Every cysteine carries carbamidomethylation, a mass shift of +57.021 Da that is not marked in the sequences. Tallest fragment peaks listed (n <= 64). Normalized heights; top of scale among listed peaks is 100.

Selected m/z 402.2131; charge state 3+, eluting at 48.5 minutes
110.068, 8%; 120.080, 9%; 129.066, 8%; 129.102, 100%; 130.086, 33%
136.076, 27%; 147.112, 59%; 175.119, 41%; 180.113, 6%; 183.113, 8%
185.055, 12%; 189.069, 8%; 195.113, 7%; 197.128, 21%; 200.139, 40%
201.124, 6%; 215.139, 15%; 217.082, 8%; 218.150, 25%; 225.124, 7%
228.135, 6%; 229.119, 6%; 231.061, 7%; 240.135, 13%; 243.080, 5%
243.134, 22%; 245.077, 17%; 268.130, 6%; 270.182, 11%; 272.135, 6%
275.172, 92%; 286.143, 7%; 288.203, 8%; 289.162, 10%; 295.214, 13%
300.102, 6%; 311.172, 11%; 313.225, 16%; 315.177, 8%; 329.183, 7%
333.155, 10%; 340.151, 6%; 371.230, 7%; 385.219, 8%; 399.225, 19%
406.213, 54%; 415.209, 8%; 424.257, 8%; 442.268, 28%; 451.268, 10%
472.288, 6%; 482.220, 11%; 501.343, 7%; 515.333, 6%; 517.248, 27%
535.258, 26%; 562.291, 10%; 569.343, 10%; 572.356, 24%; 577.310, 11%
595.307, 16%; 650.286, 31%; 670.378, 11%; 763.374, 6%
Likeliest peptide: AKIELDEMGAK 99%
Mods: none
Formula: C51H89N13O18S
Monoisotopic mass: 1203.6169 Da
Precursor error: +0.5 ppm
Cleavages seen: 9 of 10
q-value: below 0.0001
Precursor neutral mass: 1203.617 Da
Order taken from the database: A1-K2
Peak labels: 129.066: int GA | 129.102: y1-18 | 130.086: y1-17 | 147.112: y1 | 183.113: b2-17 | 189.069: int MG | 200.139: b2 | 201.124: y2-17 | 215.139: int IE-28 | 217.082: int DE-28 | 218.150: y2 | 225.124: int IE-18 | 229.119: int LD | 243.134: int IE | 245.077: int DE | 268.130: y5(2+) | 275.172: y3 | 295.214: b3-18 | 313.225: b3 | 371.230: int KIE | 406.213: y4 | 424.257: b4-18 | 442.268: b4 | 517.248: y5-18 | 535.258: y5 | 650.286: y6 | 670.378: b6 | 763.374: y7

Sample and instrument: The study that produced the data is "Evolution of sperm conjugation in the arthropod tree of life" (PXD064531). Experimental condition: organism: Cuerna striata; material: spermatostyles (pooled from several males); extract: SDS-PAGE gel slice, in-gel tryptic digest; fraction: gel slice 3. The protein sample was treated with trypsin for digestion. The data come from Orbitrap Fusion Lumos.